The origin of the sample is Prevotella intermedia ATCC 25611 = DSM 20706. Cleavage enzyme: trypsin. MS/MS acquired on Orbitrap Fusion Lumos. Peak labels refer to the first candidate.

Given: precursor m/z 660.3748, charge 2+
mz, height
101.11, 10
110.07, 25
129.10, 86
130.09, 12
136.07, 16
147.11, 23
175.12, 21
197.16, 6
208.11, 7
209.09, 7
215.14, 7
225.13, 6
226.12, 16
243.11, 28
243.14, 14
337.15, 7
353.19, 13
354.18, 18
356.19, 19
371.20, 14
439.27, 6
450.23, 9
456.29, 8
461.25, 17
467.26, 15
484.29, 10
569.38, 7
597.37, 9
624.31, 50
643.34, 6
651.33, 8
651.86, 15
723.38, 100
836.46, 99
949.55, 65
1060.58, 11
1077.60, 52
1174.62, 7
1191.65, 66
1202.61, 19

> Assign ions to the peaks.
a1 101.11
Imm-Y 136.07
y1 175.12
b2-H2O 225.13
b2-NH3 226.12
internal NQ 243.11
b2 243.14
b3-H2O 353.19
b3-NH3 354.18
internal NQL 356.19
b3 371.20
a4 456.29
y4 461.25
b4-NH3 467.26
b4 484.29
a5 569.38
b5 597.37
y5 624.31
parent-NH3(2+) 651.86
y6 723.38
y7 836.46
y8 949.55
y9-NH3 1060.58
y9 1077.60
y10-NH3 1174.62
y10 1191.65

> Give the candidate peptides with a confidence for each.
KNQLIVYTQGR (very strong)

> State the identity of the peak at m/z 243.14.
The peak at m/z 243.14 is b2: the first 2 residues (KN), charge 1+.

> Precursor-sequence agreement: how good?
Calculation gives m/z 660.3751, hence an error of -0.5 ppm.